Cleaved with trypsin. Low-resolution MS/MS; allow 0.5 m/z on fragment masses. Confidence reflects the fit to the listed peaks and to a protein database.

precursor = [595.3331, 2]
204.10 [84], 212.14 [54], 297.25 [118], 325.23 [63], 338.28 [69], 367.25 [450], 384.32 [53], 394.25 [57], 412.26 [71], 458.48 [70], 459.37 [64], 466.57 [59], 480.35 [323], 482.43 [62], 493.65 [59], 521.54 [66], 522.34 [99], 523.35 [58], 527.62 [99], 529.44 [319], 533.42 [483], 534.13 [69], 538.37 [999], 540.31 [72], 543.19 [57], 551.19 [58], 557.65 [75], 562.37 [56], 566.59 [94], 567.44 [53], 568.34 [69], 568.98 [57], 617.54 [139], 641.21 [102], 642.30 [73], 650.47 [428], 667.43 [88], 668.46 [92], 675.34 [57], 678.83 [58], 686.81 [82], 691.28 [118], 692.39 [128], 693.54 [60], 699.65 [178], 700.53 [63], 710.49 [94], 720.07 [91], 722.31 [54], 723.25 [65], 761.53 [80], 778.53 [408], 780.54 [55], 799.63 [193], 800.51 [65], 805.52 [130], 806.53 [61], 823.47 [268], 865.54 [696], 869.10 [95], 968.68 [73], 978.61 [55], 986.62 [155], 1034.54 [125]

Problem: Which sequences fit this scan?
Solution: GGPLSQGLIYGK, confident

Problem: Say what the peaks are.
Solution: 204.10 y2; 212.14 b3; 297.25 a4; 325.23 b4; 367.25 y3; 384.32 a5; 394.25 b5-18; 412.26 b5; 480.35 y4; 522.34 b6-18; 529.44 y10-18(2+); 538.37 y10(2+); 540.31 b6; 650.47 y6; 692.39 b8-18; 710.49 b8; 761.53 y7-17; 778.53 y7; 805.52 b9-18; 823.47 b9; 865.54 y8; 968.68 b10-18; 978.61 y9; 986.62 b10